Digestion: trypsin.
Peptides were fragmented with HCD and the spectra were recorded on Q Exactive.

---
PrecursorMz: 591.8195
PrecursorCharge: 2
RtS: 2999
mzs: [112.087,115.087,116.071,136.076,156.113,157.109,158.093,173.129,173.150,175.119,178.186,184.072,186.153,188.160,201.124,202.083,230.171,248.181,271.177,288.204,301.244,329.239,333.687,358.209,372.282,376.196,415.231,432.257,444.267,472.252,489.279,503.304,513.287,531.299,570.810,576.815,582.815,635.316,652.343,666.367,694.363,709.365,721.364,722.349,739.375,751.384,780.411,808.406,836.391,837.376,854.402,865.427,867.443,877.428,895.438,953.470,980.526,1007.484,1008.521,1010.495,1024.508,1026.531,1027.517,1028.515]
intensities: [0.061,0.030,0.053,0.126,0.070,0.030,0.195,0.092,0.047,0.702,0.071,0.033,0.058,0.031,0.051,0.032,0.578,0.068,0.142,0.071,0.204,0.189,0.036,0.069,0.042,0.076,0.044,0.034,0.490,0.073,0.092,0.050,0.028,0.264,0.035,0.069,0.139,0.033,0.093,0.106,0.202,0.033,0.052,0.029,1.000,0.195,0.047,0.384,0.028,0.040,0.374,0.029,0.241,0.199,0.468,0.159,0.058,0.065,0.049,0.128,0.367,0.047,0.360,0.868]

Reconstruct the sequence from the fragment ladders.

The uncharged mass of the precursor at m/z 591.8195 (2+) is 1181.624 Da.

y series | from C-terminus | start H2O + H+ (19.018):
y1 175.119: +156.101 = R
y2 288.204: +113.085 = L/I
y4 432.257: +144.053 = a mass that would fit G + S
y5 489.279: +57.022 = G
y6 652.343: +163.064 = Y
y7 739.375: +87.032 = S
y8 854.402: +115.027 = D
MH+ exceeds the last y ion by 328.23, corresponding to V with the terminal +229.16

b ladder as read from the N-terminus, with a proton (1.007) as the base:
b1 329.239: +328.232 = V with the terminal +229.16
b2 444.267: +115.028 = D
b3 531.299: +87.032 = S
b4 694.363: +163.064 = Y
b5 751.384: +57.021 = G
b6 808.406: +57.022 = G
b7 895.438: +87.032 = S
b8 1008.521: +113.083 = L/I
MH+ minus water minus the last b ion: 156.10 = R

We match the spectrum to [TMT6plex]-VDSYGGSLR, calculated mass 1181.624 Da. The steps do not tell L from I, so the letters chosen there are not shown by the ladders.

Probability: 0.99
Peak annotations: 175.119: y1, 288.204: y2, 432.257: y4, 489.279: y5, 652.343: y6, 739.375: y7, 854.402: y8, 329.239: b1, 444.267: b2, 531.299: b3, 694.363: b4, 751.384: b5, 808.406: b6, 895.438: b7, 1008.521: b8, 157.109: y1-H2O, 158.093: y1-NH3, 271.177: y2-NH3, 358.209: y3-NH3, 415.231: y4-NH3, 472.252: y5-NH3, 635.316: y6-NH3, 721.364: y7-H2O, 722.349: y7-NH3, 836.391: y8-H2O, 837.376: y8-NH3, 513.287: b3-H2O, 877.428: b7-H2O, 301.244: a1, 503.304: a3, 666.367: a4, 780.411: a6, 867.443: a7, 980.526: a8, 582.815: precursor-H2O++, 173.129: int(SL-CO), 184.072: int(GGS-H2O), 201.124: int(SL), 202.083: int(GGS), 112.087: Imm-R-NH3, 136.076: Imm-Y, 230.171: intact tag